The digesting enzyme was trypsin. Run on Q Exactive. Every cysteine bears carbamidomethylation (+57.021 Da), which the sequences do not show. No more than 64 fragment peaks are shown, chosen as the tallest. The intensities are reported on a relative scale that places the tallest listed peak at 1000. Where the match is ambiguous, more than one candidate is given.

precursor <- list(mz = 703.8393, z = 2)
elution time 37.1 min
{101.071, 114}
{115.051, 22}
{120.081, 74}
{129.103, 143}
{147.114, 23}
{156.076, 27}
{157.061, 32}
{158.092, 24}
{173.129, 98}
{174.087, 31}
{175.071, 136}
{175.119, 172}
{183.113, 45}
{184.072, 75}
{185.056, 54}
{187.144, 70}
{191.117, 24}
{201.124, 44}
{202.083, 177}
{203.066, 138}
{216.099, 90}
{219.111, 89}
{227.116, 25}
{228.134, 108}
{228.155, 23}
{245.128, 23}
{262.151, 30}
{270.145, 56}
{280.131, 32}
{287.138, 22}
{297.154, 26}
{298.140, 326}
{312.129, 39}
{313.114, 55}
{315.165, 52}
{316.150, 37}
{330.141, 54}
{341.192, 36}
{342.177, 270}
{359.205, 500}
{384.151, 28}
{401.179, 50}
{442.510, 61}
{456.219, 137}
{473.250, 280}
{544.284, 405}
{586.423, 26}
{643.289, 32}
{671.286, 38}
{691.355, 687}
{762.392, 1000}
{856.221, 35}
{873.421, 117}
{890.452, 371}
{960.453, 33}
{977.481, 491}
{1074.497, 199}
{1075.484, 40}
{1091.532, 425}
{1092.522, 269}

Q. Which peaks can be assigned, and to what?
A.
mz,ion
101.071,imm Q
120.081,imm F
158.092,y1-NH3
173.129,int SI-CO
174.087,int NS-CO
175.071,a2
175.119,y1
183.113,int SI-H2O
184.072,int NS-H2O
185.056,b2-H2O
191.117,int AF-CO
201.124,int SI
202.083,int NS
203.066,b2
216.099,int SQ
219.111,int AF
228.134,int IN
245.128,y2-NH3
262.151,y2
287.138,int SQA
297.154,int SIN-H2O
298.140,b3-H2O
312.129,int NSQ-H2O
315.165,int SIN
316.150,b3
330.141,int NSQ
341.192,y3-H2O
342.177,y3-NH3
359.205,y3
401.179,int NSQA
456.219,y4-NH3
473.250,y4
544.284,y5
691.355,y6
762.392,y7
873.421,y8-NH3
890.452,y8
960.453,y9-NH3
977.481,y9
1074.497,y10-NH3
1091.532,y10

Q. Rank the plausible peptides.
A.
1. DSINSQAFANPSR (confidence 99%)